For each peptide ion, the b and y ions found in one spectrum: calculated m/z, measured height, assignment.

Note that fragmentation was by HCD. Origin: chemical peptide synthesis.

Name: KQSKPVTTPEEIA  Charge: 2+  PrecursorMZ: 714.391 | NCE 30
#1 1299.679[50] (y12)
#2 1225.642[340] (b11)
#3 1171.620[60] (y11)
#4 1096.600[80] (b10)
#5 956.494[130] (y9)
#6 870.504[450] (b8)
#7 769.457[120] (b7)
#8 669.867[500] (b12²⁺)
#9 668.409[130] (b6)
#10 613.325[999] (b11²⁺)
#11 558.277[260] (y5)
#12 548.803[210] (b10²⁺)
#13 472.288[190] (b4)
#14 344.193[60] (b3)
#15 257.161[60] (b2)
#16 203.139[210] (y2)

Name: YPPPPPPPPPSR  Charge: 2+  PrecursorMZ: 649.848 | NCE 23
#1 1038.573[200] (y10)
#2 941.520[70] (y9)
#3 844.468[50] (y8)
#4 747.415[10] (y7)
#5 649.334[80] (b6)
#6 568.317[250] (y11²⁺)
#7 519.790[999] (y10²⁺)
#8 471.264[100] (y9²⁺)
#9 455.229[20] (b4)
#10 422.737[130] (y8²⁺)
#11 374.211[10] (y7²⁺)
#12 358.176[40] (b3)
#13 261.123[150] (b2)

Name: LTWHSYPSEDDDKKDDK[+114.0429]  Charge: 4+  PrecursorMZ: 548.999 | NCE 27
#1 977.453[30] (y7)
#2 896.885[170] (y14²⁺)
#3 862.427[30] (y6)
#4 828.355[200] (y13²⁺)
#5 788.373[130] (b6)
#6 784.839[60] (y12²⁺)
#7 747.400[40] (y5)
#8 703.307[909] (y11²⁺)
#9 693.968[999] (y16³⁺)
#10 666.281[40] (b11²⁺)
#11 660.285[500] (y15³⁺)
#12 654.781[250] (y10²⁺)
#13 625.309[30] (b5)
#14 619.305[50] (y4)
#15 611.265[100] (y9²⁺)
#16 598.259[260] (y14³⁺)
#17 546.744[120] (y8²⁺)
#18 538.277[30] (b4)
#19 489.230[70] (y7²⁺)
#20 469.207[200] (y11³⁺)
#21 431.717[100] (y6²⁺)
#22 376.183[30] (y2)
#23 374.203[70] (y5²⁺)
#24 261.156[80] (y1)
#25 215.139[150] (b2)
#26 207.106[30] (y4³⁺)

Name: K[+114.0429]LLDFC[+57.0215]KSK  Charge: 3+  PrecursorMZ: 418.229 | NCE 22
#1 1010.534[50] (y8)
#2 897.450[110] (y7)
#3 891.439[10] (b6)
#4 784.366[290] (y6)
#5 731.409[30] (b5)
#6 669.339[170] (y5)
#7 584.340[280] (b4)
#8 553.787[20] (b8²⁺)
#9 522.270[240] (y4)
#10 505.771[290] (y8²⁺)
#11 469.313[90] (b3)
#12 449.229[659] (y7²⁺)
#13 392.687[250] (y6²⁺)
#14 362.240[120] (y3)
#15 356.229[360] (b2)
#16 335.173[999] (y5²⁺)
#17 292.674[30] (b4²⁺)
#18 261.639[50] (y4²⁺)
#19 235.160[10] (b3²⁺)
#20 234.145[90] (y2)
#21 147.113[70] (y1)

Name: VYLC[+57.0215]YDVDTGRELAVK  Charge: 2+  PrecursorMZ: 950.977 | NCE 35
#1 1655.773[70] (b14)
#2 1638.816[150] (y14)
#3 1525.732[360] (y13)
#4 1471.652[30] (b12)
#5 1365.701[430] (y12)
#6 1342.610[10] (b11)
#7 1202.638[410] (y11)
#8 1087.611[360] (y10)
#9 988.542[310] (y9)
#10 901.443[50] (y15²⁺)
#11 873.515[609] (y8)
#12 819.911[110] (y14²⁺)
#13 792.872[10] (b13²⁺)
#14 772.468[90] (y7)
#15 763.369[130] (y13²⁺)
#16 715.446[10] (y6)
#17 683.354[30] (y12²⁺)
#18 559.345[10] (y5)
#19 544.309[30] (y10²⁺)
#20 536.254[30] (b4)
#21 430.302[50] (y4)
#22 376.223[170] (b3)
#23 317.218[90] (y3)
#24 263.139[999] (b2)
#25 246.181[150] (y2)
#26 147.113[210] (y1)

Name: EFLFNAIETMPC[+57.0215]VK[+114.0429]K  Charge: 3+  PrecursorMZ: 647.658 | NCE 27
#1 1219.617[20] (y9)
#2 1106.533[120] (y8)
#3 1065.525[70] (b9)
#4 977.491[140] (y7)
#5 876.443[90] (y6)
#6 835.435[40] (b7)
#7 832.929[40] (y13²⁺)
#8 776.387[100] (y12²⁺)
#9 745.403[999] (y5)
#10 722.351[90] (b6)
#11 702.852[50] (y11²⁺)
#12 651.314[20] (b5)
#13 648.350[310] (y4)
#14 645.831[40] (y10²⁺)
#15 610.312[30] (y9²⁺)
#16 553.770[20] (y8²⁺)
#17 537.271[10] (b4)
#18 488.319[40] (y3)
#19 438.725[50] (y6²⁺)
#20 390.202[20] (b3)
#21 389.251[100] (y2)
#22 373.205[380] (y5²⁺)
#23 277.118[70] (b2)
#24 147.113[30] (y1)

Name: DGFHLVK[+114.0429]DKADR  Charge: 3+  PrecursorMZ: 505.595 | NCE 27
#1 945.511[65] (y7)
#2 846.443[78] (y6)
#3 700.376[65] (y11²⁺)
#4 671.865[117] (y10²⁺)
#5 670.833[143] (b11²⁺)
#6 669.336[143] (b6)
#7 613.320[52] (b10²⁺)
#8 604.305[195] (y5)
#9 598.331[999] (y9²⁺)
#10 577.801[52] (b9²⁺)
#11 570.267[143] (b5)
#12 529.801[921] (y8²⁺)
#13 489.278[156] (y4)
#14 473.259[493] (y7²⁺)
#15 457.183[208] (b4)
#16 456.240[26] (b7²⁺)
#17 423.725[272] (y6²⁺)
#18 361.183[221] (y3)
#19 320.124[26] (b3)
#20 302.656[39] (y5²⁺)
#21 290.146[26] (y2)
#22 245.143[65] (y4²⁺)
#23 175.119[221] (y1)
#24 173.056[39] (b2)